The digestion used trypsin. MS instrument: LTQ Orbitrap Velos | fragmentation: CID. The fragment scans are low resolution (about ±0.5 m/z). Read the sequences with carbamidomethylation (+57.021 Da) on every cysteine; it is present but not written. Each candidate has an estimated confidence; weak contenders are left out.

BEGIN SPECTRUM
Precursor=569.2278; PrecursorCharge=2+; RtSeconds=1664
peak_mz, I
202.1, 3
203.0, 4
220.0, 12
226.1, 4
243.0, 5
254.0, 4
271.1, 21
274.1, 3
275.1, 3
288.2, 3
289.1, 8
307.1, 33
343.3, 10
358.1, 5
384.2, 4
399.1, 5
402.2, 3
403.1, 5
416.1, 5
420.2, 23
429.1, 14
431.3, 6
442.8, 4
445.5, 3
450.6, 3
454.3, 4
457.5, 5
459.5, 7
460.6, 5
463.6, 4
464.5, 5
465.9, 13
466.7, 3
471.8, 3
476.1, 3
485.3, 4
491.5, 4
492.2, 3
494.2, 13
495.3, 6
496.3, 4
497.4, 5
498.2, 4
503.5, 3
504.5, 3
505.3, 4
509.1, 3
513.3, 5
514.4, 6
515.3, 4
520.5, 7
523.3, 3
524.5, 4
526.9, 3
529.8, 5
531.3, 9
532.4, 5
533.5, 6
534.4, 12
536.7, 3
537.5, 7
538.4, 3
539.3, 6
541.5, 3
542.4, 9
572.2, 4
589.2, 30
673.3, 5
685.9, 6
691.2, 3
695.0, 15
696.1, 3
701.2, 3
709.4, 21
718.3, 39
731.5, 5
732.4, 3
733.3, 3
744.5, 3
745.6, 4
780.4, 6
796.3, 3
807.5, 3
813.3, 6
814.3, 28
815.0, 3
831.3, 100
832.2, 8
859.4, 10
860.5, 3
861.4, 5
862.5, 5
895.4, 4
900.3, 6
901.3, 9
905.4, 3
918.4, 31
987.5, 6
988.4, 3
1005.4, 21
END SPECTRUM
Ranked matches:
1) NQDACELSSN | confident
PTMs: only the fixed ones
Observed mass: 1136.441 Da
Fragment assignments:
  202.1 y2-H2O
  203.0 y2-NH3
  220.0 y2
  226.1 b2-NH3
  243.0 b2
  289.1 y3-H2O
  307.1 y3
  358.1 b3
  402.2 y4-H2O
  403.1 y4-NH3
  420.2 y4
  429.1 b4
  572.2 b5-NH3
  589.2 b5
  691.2 y6-H2O
  701.2 b6-NH3
  709.4 y6
  718.3 b6
  813.3 b7-H2O
  814.3 b7-NH3
  831.3 b7
  832.2 b7+i
  895.4 y8
  900.3 b8-H2O
  901.3 b8-NH3
  918.4 b8
  1005.4 b9